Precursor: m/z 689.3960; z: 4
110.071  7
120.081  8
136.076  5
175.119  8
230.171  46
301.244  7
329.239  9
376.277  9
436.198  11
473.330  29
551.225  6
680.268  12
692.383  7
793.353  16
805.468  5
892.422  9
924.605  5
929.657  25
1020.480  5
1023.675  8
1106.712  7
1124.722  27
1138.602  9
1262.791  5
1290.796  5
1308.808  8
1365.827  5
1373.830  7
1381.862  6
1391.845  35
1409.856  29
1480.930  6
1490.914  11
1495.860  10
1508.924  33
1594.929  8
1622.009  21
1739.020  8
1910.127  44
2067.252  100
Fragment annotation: intact tag at 230.17; b9-H2O at 1391.85; b10 at 1508.92; b9 at 1409.86; b6 at 1124.72; b11 at 1622.01; y6 at 793.35; y5 at 680.27; b10-H2O at 1490.91; y3 at 436.20; y7 at 892.42; y1 at 175.12; b5 at 1023.68; b8 at 1308.81; immonium H at 110.07; b6-H2O at 1106.71; a10 at 1480.93; y4 at 551.23; a9 at 1381.86; b4 at 924.61; y8 at 1020.48; b8-H2O at 1290.80
Matches:
  (tmt)-HTVK(tmt)VTPSTVLLQVLEDTC(cam)R - 99%
Mods: a TMT 6/10/11-plex tag on the N-terminus, a TMT 6/10/11-plex tag on K4 and carbamidomethylation on C19
Theoretical neutral mass: 2753.5515 Da
Precursor error: +1.2 ppm
Share of listed intensity explained: 52%
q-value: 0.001
Species: Homo sapiens
Observed mass: 2753.555 Da
Residues whose order the peaks leave open: H1-K4, P7-S8, T18-C19

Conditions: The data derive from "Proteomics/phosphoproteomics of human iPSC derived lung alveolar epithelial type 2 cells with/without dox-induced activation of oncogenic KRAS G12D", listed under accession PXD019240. The biological source of the sample is Homo sapiens. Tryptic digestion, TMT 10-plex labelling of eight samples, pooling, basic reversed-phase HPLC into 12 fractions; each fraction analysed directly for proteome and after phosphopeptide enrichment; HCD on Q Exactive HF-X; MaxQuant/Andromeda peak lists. The sample: strain: iPSC line with NKX2-1 GFP and SFTPC tdTomato reporters; material: iPSC-derived alveolar epithelial type 2 cells; genotype: doxycycline-inducible KRAS G12D in AAVS1; extract: whole proteome; tmt mix: doxycycline vs vehicle. The proteins were cleaved with trypsin. Source instrument: Q Exactive HF-X. The software merged each recognised isotope cluster into one peak at charge 1.